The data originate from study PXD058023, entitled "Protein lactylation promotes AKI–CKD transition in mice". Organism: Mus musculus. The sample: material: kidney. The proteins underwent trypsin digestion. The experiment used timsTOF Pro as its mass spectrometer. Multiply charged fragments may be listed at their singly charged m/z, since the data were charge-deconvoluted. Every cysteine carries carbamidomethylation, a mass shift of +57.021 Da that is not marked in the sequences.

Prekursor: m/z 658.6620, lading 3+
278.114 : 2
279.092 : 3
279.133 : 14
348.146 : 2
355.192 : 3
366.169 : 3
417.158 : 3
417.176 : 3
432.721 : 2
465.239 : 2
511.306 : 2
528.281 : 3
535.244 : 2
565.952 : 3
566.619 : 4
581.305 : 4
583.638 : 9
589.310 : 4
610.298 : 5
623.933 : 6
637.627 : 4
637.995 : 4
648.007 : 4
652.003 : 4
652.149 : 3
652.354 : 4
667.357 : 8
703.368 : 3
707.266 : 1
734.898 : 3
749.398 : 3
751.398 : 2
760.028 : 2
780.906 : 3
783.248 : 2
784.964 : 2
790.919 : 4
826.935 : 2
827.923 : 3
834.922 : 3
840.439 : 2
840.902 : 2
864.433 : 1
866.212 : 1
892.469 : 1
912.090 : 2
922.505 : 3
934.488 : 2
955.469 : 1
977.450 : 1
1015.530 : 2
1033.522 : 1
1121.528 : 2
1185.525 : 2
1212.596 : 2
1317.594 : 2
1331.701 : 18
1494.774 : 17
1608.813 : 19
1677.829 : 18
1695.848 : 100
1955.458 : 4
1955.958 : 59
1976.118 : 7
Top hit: HFILTHDPSLGIYNSPY
Conf.: almost certain
Mods: none | Molecular formula: C93H132N22O26 | Error: -2.1 ppm | Cleavages seen: 8 of 16 | Termini: one end was not made by the enzyme | Order not shown by the fragments: H1-L4, T5-H6, P8-L10, G11-I12, P16-Y17
Peak assignments: y2 (279.13) | y3 (366.17) | b4 (511.31) | b6 (749.40) | b7 (864.43) | b7++ (432.72) | b10++ (581.31) | b12 (1331.70) | b13 (1494.77) | b14 (1608.81) | b15 (1695.85) | b15-H2O (1677.83) | int(YN) (278.11)